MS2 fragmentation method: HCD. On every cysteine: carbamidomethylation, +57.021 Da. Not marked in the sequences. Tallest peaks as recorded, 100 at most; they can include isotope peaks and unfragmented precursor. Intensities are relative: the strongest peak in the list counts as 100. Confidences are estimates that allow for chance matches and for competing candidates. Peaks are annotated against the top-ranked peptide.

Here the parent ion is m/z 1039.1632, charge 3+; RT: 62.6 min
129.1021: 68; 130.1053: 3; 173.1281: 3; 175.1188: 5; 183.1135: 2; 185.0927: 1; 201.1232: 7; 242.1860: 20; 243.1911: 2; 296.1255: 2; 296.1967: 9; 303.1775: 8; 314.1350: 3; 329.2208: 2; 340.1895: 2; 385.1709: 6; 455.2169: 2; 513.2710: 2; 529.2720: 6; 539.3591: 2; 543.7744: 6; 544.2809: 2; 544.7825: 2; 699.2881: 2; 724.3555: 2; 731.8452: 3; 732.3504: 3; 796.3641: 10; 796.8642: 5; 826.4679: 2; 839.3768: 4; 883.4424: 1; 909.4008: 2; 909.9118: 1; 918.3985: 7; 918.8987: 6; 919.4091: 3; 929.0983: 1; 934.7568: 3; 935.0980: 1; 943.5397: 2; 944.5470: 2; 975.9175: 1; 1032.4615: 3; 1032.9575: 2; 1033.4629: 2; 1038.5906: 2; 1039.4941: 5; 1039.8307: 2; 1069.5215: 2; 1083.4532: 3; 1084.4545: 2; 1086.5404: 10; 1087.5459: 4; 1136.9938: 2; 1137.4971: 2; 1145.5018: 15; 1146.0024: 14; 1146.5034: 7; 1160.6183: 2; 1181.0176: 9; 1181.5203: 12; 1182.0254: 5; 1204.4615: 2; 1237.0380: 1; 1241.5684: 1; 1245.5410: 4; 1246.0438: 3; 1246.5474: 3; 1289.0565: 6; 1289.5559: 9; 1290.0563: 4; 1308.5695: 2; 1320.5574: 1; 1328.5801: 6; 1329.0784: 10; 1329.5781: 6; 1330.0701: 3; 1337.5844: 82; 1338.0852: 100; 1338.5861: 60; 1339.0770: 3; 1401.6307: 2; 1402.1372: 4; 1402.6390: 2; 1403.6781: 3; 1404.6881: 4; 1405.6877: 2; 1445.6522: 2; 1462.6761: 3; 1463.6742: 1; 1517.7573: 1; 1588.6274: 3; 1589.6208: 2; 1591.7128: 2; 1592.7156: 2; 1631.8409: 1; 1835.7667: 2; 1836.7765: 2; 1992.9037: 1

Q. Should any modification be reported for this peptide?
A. No, there is none to report.

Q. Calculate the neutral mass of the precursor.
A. 3114.468 Da = 3 × (m/z − 1.00728).

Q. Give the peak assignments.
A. a2 173.1281; y1 175.1188; b2-H2O 183.1135; int PS 185.0927; b2 201.1232; int LK 242.1860; int LK isotope 243.1911; int PSE-H2O 296.1255; b3-H2O 296.1967; y2 303.1775; int PSE 314.1350; int PSEA 385.1709; y4 529.2720; b5 539.3591; y8++ 543.7744; y8++ isotope 544.2809; y8++ 2nd isotope 544.7825; y12++ 731.8452; y12++ isotope 732.3504; y13++ 796.3641; y13++ isotope 796.8642; b8 826.4679; y7-NH3 883.4424; y15-H2O++ 909.4008; y15++ 918.3985; y15++ isotope 918.8987; y24+++ 934.7568; y24+++ isotope 935.0980; y16++ 975.9175; y17++ 1032.4615; y17++ isotope 1032.9575; y17++ 2nd isotope 1033.4629; y8-NH3 1069.5215; y8 1086.5404; y8 isotope 1087.5459; y19-NH3++ 1136.9938; y19-NH3++ isotope 1137.4971; y19++ 1145.5018; y19++ isotope 1146.0024; y19++ 2nd isotope 1146.5034; y20++ 1181.0176; y20++ isotope 1181.5203; y20++ 2nd isotope 1182.0254; y21-NH3++ 1237.0380; y10-NH3 1241.5684; y21++ 1245.5410; y21++ isotope 1246.0438; y21++ 2nd isotope 1246.5474; y22++ 1289.0565; y22++ isotope 1289.5559; y22++ 2nd isotope 1290.0563; y23-H2O++ 1328.5801; y23-H2O++ isotope 1329.0784; y23-H2O++ 2nd isotope 1329.5781; y23-H2O++ 3rd isotope 1330.0701; y23++ 1337.5844; y23++ isotope 1338.0852; y23++ 2nd isotope 1338.5861; y23++ 3rd isotope 1339.0770; y24++ 1401.6307; y24++ isotope 1402.1372; y24++ 2nd isotope 1402.6390; y12-NH3 1445.6522; y12 1462.6761; y12 isotope 1463.6742; y13 1591.7128; y13 isotope 1592.7156

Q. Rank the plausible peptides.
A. LSLKPSEAPELDEDEGFGDWSQRPEQR
Probability correct: 99%